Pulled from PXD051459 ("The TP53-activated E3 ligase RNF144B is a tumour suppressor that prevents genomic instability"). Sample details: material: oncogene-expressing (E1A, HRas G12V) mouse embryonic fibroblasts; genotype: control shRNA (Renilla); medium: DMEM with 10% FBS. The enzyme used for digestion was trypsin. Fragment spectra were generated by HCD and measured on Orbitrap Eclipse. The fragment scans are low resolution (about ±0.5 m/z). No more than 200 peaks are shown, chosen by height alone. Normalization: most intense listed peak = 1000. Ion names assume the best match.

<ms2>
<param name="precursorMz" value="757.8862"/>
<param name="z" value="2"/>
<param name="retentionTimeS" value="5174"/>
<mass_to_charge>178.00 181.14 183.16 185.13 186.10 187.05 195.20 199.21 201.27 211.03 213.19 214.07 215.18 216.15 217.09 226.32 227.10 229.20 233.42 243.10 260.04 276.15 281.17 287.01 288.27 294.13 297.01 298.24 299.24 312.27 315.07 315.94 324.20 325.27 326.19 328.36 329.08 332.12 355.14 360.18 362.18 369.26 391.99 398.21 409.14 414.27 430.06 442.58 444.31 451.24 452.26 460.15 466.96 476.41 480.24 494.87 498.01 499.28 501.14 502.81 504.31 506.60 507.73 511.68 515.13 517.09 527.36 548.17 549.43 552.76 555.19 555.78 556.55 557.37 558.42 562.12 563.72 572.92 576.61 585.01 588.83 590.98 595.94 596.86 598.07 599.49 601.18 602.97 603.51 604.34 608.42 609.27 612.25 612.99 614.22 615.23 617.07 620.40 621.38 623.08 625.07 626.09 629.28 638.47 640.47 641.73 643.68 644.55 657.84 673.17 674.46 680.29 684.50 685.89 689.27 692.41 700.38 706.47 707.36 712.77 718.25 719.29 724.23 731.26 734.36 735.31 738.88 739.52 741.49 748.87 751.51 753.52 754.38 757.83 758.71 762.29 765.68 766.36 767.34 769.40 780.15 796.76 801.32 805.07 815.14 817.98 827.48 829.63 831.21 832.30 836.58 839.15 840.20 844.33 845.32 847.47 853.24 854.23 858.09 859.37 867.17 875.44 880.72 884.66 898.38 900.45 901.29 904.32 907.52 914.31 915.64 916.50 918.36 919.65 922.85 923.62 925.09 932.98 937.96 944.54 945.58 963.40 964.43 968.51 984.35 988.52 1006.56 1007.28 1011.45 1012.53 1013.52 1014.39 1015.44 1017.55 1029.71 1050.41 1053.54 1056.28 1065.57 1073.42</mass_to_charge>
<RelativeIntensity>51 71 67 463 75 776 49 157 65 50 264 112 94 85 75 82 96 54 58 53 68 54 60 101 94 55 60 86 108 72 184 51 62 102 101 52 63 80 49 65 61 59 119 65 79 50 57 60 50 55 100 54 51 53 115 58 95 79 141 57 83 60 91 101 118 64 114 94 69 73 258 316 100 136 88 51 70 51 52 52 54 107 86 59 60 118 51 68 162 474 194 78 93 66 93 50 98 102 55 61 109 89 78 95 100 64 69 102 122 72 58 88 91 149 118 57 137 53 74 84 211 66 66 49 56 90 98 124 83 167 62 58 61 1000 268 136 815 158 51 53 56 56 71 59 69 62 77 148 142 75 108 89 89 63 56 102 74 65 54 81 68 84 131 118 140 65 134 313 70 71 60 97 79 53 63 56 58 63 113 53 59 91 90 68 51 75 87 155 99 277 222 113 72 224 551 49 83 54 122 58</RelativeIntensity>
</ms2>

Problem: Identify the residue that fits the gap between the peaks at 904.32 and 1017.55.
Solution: Taking the difference yields 113.23, in agreement with leucine or isoleucine (L/I), residue mass 113.08.

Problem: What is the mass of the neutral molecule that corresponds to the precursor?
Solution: The m/z less the proton mass (1.00728), all multiplied by 2, is 1513.758 Da.

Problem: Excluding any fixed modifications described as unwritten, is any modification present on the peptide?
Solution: No reportable modification.

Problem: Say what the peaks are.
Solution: 315.07 -> y3 | 700.38 -> y6 | 904.32 -> y8 | 1017.55 -> y9 | 916.50 -> b9 | 1053.54 -> b10 | 480.24 -> b5-H2O | 898.38 -> b9-H2O | 187.05 -> y2 or b2 | 748.87 -> parent-H2O++

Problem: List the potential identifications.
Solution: ADLPTLGFTHFQPA, 99%

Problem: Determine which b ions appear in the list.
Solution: b9 and b10.

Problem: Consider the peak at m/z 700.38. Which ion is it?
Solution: Ion y6 is the peak at m/z 700.38: the last 6 residues (THFQPA), charge 1+.